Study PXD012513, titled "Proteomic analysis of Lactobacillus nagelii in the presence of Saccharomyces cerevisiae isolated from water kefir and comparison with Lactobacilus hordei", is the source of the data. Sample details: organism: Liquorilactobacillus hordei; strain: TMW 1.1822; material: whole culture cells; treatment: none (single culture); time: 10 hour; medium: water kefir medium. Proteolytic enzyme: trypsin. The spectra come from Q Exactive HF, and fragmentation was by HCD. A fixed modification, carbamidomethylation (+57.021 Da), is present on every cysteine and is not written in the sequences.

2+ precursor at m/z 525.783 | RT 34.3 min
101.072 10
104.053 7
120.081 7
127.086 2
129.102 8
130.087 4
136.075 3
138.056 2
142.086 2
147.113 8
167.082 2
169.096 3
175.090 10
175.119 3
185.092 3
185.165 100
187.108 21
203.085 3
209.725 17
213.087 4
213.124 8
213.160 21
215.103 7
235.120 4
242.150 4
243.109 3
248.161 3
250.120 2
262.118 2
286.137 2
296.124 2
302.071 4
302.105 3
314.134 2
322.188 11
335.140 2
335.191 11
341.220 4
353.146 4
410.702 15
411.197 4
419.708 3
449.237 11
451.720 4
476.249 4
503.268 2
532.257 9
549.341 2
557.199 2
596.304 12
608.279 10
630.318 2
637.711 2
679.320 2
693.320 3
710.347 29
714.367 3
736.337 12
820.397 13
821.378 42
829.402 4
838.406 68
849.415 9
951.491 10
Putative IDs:
1. VIQNFNSTK (almost certain)
Calculated mass: 1049.5506 Da
Matched intensity: 67%
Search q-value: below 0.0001
Protein: Histidine--tRNA ligase (hisS, A0A3Q8CSX6)
Species: Liquorilactobacillus hordei
Assignments: 147.113 (y1) | 248.161 (y2) | 335.191 (y3) | 449.237 (y4) | 596.304 (y5) | 710.347 (y6) | 838.406 (y7) | 419.708 (y7^2+) | 951.491 (y8) | 476.249 (y8^2+) | 213.160 (b2) | 341.220 (b3) | 129.102 (y1-H2O) | 130.087 (y1-NH3) | 693.320 (y6-NH3) | 820.397 (y7-H2O) | 821.378 (y7-NH3) | 410.702 (y7-H2O^2+) | 411.197 (y7-NH3^2+) | 185.165 (a2) | 242.150 (internal-IQ) | 243.109 (internal-QN) | 262.118 (internal-NF) | 101.072 (imm. Q) | 120.081 (imm. F)